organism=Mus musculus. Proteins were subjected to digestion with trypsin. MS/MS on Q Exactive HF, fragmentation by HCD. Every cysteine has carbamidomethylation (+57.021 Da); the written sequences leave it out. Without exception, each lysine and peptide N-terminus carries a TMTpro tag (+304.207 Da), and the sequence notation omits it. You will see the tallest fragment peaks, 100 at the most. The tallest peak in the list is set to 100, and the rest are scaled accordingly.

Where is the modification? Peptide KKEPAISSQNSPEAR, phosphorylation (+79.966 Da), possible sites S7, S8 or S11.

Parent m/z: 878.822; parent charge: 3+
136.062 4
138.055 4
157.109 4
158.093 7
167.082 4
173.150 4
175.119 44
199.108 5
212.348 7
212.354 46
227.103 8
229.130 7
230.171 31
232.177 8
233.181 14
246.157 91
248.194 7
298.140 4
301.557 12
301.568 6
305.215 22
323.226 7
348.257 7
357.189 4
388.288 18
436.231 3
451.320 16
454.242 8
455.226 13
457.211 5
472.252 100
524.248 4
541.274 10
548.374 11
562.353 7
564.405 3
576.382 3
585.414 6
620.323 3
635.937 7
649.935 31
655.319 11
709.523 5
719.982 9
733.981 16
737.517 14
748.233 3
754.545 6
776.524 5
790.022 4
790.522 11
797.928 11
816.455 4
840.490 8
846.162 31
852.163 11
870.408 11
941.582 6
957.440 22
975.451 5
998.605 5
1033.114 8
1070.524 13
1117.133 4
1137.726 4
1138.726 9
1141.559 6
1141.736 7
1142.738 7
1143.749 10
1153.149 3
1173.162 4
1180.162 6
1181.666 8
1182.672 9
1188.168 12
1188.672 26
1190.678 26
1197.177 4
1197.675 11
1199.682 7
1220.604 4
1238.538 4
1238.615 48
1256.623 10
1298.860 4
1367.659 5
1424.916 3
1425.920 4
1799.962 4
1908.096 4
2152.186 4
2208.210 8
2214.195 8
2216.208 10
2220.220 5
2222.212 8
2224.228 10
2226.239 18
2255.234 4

Supporting ion data: b9++ at 941.582 and b10++ at 998.605. Fit: S11, not S8. There is a fit between b9++ at 941.582 and b10++ at 998.605 and S11, and none between b9++ at 941.582 and b10++ at 998.605 and S7. Result: site S11, KKEPAISSQNS(+79.97)PEAR.

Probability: 99%
Interpreted peaks: y4 = 472.25, y2 = 246.16, y12-H3PO4 = 1238.62, y1 = 175.12, p-H3PO4+++ = 846.16, b3++ = 649.94, y9-H3PO4 = 957.44, intact tag = 305.22, b5++ = 733.98, b1 = 737.52, y10-H3PO4 = 1070.52, y4-NH3 = 455.23, y8-H3PO4 = 870.41, y6-H3PO4 = 655.32, b6++ = 790.52, y5-H3PO4 = 541.27, EP internal = 227.10, b11-H3PO4++ = 1033.11, y4-H2O = 454.24, y1-NH3 = 158.09, KE internal = 562.35, y2-NH3 = 229.13, b9++ = 941.58, b2++ = 585.41, y11-H3PO4 = 1141.56, b10++ = 998.61, y13-H3PO4 = 1367.66, EP-CO internal = 199.11, a1 = 709.52, y1-H2O = 157.11, b3 = 1298.86, y14-H3PO4 = 1799.96, EPA internal = 298.14, y3-H2O = 357.19